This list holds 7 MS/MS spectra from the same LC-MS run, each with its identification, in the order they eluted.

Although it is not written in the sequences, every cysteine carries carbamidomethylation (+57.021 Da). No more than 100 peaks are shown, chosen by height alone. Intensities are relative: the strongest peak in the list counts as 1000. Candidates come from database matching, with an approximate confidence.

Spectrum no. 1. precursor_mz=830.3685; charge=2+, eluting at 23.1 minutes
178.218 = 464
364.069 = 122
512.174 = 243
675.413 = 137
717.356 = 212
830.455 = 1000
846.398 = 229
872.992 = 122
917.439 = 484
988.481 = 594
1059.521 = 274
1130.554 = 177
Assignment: EGGGGGDAAAAEGGAGAAASR [90%]
Source protein: Kinase suppressor of Ras 1 (KSR1, Q8IVT5) | Residues: 16-36 | Neutral mass: 1658.722 Da
Fragment ions:
ion	m/z
y9	717.356
y10	846.398
y11	917.439
y12	988.481
y13	1059.521
y14	1130.554
b7-H2O	512.174

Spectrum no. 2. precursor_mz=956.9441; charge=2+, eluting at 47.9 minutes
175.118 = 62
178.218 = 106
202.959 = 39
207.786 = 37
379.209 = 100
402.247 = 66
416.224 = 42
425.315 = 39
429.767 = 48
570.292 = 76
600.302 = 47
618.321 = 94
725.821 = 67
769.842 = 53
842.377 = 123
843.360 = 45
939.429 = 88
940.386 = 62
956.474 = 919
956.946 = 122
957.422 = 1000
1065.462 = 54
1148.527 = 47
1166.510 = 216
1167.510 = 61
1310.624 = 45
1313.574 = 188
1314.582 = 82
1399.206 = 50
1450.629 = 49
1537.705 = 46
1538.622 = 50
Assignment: VIYSHFTCATDTDNIR [90%]
Source protein: Guanine nucleotide-binding protein subunit alpha-14 (GNA14, O95837) | Residues: 319-334 | Neutral mass: 1911.874 Da
Fragment ions:
ion	m/z
y1	175.118
y3	402.247
y5	618.321
y9	1065.462
y10	1166.510
y11	1313.574
y12	1450.629
y12++	725.821
precursor++	956.946
y10 isotope	1167.510
y11 isotope	1314.582

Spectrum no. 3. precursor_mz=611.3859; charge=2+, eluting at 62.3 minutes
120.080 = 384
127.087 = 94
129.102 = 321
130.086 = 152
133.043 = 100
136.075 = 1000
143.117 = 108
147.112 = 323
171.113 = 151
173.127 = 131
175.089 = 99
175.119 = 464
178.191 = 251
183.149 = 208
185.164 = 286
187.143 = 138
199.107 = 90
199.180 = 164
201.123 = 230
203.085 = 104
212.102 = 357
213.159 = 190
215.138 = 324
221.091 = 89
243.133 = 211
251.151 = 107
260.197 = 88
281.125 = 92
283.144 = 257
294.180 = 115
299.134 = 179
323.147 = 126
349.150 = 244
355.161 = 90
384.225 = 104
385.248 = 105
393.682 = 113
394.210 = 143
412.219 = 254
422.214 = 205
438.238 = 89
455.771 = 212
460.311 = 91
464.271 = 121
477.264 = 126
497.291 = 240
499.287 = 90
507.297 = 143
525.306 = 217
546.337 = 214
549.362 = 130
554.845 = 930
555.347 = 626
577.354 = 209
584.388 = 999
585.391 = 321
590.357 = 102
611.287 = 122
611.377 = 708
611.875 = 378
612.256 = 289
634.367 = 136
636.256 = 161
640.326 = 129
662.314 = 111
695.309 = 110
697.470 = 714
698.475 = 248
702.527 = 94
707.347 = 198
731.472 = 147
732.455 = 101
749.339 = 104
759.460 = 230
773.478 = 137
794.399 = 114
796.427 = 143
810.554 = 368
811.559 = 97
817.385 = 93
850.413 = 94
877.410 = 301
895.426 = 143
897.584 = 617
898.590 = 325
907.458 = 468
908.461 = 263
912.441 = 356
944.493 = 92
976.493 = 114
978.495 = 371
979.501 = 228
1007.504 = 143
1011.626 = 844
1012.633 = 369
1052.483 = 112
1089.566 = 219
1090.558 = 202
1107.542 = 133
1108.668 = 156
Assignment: IPNSIIPALKR [99%]
Source protein: Lysophospholipid acyltransferase 5 (LPCAT3, Q6P1A2) | Residues: 223-233 | Neutral mass: 1220.757 Da
Fragment ions:
ion	m/z
y1	175.119
y5	584.388
y6	697.470
y7	810.554
y8	897.584
y9	1011.626
y10	1108.668
y10++	554.845
b4	412.219
b5	525.306
y10-NH3++	546.337
b4-H2O	394.210
b5-H2O	507.297
a2	183.149
a4	384.225
int PNS-H2O	281.125
int PNS	299.134
y10++ isotope	555.347
y5 isotope	585.391
y6 isotope	698.475
y7 isotope	811.559
y8 isotope	898.590
y9 isotope	1012.633

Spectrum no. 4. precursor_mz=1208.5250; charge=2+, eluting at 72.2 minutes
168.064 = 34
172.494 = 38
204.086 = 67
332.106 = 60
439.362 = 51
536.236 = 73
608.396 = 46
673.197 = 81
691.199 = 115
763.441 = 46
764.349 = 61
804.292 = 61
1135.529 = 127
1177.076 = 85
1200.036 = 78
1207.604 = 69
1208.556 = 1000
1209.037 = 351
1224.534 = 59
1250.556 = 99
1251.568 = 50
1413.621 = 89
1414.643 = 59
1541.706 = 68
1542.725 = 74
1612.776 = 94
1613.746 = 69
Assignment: DDTDDEIAKYDGKWEVEEMK [90%]
Source protein: Calnexin (CANX, P27824) | Residues: 91-110 | Neutral mass: 2415.035 Da
Fragment ions:
ion	m/z
y4	536.236
y6	764.349
y9	1135.529
y10	1250.556
y11	1413.621
y12	1541.706
y13	1612.776
b3	332.106
b6	691.199
b7	804.292
b6-H2O	673.197
precursor-NH3++	1200.036
y10 isotope	1251.568

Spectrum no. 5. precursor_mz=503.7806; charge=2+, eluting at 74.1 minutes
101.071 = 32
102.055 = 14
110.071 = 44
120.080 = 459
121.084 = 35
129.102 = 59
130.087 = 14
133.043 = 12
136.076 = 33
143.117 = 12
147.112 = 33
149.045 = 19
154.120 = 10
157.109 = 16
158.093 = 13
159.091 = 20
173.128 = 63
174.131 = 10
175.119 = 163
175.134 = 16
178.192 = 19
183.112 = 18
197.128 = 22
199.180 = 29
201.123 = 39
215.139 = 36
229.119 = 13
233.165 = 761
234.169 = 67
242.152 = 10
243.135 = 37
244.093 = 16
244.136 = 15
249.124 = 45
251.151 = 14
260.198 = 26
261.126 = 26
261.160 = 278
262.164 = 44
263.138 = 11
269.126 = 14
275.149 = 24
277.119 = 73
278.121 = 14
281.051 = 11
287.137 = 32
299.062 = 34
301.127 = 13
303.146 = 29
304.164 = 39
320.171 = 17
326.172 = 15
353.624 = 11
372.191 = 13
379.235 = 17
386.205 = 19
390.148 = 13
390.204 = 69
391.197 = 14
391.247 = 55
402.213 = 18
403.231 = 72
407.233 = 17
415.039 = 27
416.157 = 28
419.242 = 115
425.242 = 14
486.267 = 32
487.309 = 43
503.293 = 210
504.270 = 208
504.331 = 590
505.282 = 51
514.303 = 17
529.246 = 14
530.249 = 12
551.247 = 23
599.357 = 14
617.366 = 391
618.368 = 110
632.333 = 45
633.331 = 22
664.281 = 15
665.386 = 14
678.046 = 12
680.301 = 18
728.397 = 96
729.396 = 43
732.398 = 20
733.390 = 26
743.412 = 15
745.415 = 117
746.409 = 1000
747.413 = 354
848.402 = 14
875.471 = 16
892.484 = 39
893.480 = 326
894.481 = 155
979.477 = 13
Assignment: LFELTVER [99%]
Source protein: VIP36-like protein (LMAN2L, Q9H0V9) | Residues: 271-278 | Neutral mass: 1005.547 Da
Fragment ions:
ion	m/z
y1	175.119
y2	304.164
y3	403.231
y5	617.366
y6	746.409
y7	893.480
b2	261.160
b3	390.204
y1-H2O	157.109
y1-NH3	158.093
y2-NH3	287.137
y3-NH3	386.205
y4-H2O	486.267
y5-H2O	599.357
y6-H2O	728.397
y7-H2O	875.471
b3-H2O	372.191
a2	233.165
int TV-CO	173.128
int TV-H2O	183.112
int LT-H2O	197.128
int TV	201.123
int LT	215.139
int VE	229.119
int EL	243.135
int FE-CO	249.124
int FE	277.119
imm. E	102.055
imm. F	120.080
imm. F isotope	121.084
int TV-CO isotope	174.131
a2 isotope	234.169
int EL isotope	244.136
b2 isotope	262.164
int FE isotope	278.121
y5 isotope	618.368
y6-H2O isotope	729.396
y6 isotope	747.413
y7 isotope	894.481

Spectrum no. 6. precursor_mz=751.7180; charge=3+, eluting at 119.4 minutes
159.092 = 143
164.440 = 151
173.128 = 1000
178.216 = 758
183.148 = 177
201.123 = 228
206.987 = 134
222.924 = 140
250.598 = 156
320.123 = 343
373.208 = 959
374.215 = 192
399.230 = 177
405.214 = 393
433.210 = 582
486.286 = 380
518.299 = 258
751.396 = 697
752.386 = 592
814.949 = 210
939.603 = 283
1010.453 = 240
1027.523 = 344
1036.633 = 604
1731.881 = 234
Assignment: SLCTYFSDKDPGGLLLLPEK [90%]
Source protein: Zinc finger ZZ-type and EF-hand domain-containing protein 1 (ZZEF1, O43149) | Residues: 899-918 | Neutral mass: 2252.132 Da
Fragment ions:
ion	m/z
y3	373.208
y4	486.286
y9	939.603
y10	1036.633
y15++	814.949
b2	201.123
a2	173.128

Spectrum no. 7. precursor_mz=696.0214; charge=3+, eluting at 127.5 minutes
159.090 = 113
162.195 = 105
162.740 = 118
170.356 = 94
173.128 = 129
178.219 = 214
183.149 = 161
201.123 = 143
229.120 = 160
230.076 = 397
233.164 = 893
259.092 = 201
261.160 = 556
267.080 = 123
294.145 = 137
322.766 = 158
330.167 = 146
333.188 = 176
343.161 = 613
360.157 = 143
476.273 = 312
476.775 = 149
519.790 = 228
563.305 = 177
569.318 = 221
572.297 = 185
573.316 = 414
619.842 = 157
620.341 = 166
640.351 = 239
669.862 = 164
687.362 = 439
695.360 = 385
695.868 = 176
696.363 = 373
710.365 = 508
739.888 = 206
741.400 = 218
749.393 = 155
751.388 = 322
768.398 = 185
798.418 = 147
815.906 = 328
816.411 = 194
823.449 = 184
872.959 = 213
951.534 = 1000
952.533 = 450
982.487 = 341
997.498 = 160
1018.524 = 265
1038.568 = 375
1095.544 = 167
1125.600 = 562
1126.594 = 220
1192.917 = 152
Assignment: NDLLEYSSLDLLHLGNNR [90%]
Source protein: SLIT and NTRK-like protein 2 (SLITRK2, Q9H156) | Residues: 393-410 | Neutral mass: 2085.042 Da
Fragment ions:
ion	m/z
y5	573.316
y6	710.365
y7	823.449
y12++	669.862
y13++	751.388
y14++	815.906
b2	230.076
b3	343.161
y14++ isotope	816.411
Probable co-eluting peptide: LFETVEELSSPLTAHVTGR, 3+, precursor 696.03. Ions: b2 261.160, y3 333.188, y6 640.351, y7 741.400, y9 951.534, y10 1038.568, y11 1125.600

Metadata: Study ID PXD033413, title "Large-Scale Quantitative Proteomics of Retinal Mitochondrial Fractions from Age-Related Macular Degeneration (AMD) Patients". The material is from Homo sapiens. Protease: trypsin. These spectra were measured on Orbitrap Fusion Lumos.